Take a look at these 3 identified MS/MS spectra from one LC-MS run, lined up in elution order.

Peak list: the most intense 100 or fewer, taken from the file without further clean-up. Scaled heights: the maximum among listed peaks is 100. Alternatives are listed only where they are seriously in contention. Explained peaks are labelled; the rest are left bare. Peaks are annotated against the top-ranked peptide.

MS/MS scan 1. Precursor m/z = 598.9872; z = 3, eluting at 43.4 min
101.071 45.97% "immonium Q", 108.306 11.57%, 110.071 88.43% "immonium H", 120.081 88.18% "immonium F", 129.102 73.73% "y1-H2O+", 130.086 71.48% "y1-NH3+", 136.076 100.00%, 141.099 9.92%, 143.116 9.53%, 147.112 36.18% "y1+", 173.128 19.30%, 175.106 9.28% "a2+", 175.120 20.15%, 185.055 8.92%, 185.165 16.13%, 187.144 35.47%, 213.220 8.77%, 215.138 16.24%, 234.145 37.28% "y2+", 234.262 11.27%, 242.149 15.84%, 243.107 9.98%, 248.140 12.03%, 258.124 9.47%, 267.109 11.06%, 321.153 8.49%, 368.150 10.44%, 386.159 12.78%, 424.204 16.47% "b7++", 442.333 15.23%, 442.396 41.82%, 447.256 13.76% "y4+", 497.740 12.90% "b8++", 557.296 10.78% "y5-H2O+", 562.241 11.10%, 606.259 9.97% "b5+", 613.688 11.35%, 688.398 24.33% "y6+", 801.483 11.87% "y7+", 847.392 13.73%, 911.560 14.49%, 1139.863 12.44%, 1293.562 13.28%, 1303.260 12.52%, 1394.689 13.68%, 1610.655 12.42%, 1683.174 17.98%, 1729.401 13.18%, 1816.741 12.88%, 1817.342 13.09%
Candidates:
#1 TTHEHLQFIIQNVSK [99%]
Monoisotopic mass: 1793.9424 Da

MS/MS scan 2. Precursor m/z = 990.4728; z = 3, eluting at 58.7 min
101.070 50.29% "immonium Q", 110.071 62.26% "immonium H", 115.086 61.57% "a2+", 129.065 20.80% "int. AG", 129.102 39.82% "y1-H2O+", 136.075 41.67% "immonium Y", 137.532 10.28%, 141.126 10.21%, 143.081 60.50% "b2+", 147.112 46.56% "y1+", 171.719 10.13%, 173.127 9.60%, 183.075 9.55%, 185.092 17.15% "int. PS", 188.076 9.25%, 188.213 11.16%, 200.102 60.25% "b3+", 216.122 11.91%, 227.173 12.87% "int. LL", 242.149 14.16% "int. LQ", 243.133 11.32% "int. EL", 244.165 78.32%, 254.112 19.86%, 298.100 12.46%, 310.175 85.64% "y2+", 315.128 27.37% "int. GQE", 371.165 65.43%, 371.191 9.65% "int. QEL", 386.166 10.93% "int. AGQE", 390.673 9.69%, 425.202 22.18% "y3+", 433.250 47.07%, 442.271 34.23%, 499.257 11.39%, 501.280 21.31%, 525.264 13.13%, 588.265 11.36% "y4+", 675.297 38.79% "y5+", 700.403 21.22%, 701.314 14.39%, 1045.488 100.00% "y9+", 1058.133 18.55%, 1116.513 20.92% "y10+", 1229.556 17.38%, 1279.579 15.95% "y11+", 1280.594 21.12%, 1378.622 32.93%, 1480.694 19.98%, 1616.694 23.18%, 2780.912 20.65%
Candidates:
#1 AAGQELLQADENLHTVYAPSSVSYDYK [90%]
Monoisotopic mass: 2968.4090 Da

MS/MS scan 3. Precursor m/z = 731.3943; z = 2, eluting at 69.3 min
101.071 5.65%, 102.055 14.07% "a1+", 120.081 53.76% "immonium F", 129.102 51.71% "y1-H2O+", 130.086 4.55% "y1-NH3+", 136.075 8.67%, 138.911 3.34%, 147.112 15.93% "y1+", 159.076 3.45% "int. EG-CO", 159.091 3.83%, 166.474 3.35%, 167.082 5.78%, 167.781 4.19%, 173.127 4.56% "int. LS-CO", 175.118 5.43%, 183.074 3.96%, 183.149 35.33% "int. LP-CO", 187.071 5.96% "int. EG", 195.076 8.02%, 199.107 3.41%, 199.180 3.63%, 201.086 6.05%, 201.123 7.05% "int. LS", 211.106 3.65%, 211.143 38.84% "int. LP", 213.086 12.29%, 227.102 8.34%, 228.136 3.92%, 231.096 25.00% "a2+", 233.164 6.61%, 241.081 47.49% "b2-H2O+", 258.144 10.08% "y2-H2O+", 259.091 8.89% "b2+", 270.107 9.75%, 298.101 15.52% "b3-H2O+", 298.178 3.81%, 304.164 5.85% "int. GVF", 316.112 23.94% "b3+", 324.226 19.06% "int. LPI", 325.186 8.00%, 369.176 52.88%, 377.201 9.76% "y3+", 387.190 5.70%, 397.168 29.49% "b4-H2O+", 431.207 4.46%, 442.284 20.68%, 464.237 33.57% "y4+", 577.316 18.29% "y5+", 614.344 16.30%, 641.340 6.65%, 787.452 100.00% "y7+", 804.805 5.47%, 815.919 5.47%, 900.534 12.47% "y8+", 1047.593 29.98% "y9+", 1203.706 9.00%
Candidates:
#1 EEGVFLPILSTEK [99%]
Monoisotopic mass: 1460.7763 Da

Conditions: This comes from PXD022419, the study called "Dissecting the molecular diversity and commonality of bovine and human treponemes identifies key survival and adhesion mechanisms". Sample details: material: cell pellet. enzyme=trypsin. The measurements were made on Q Exactive.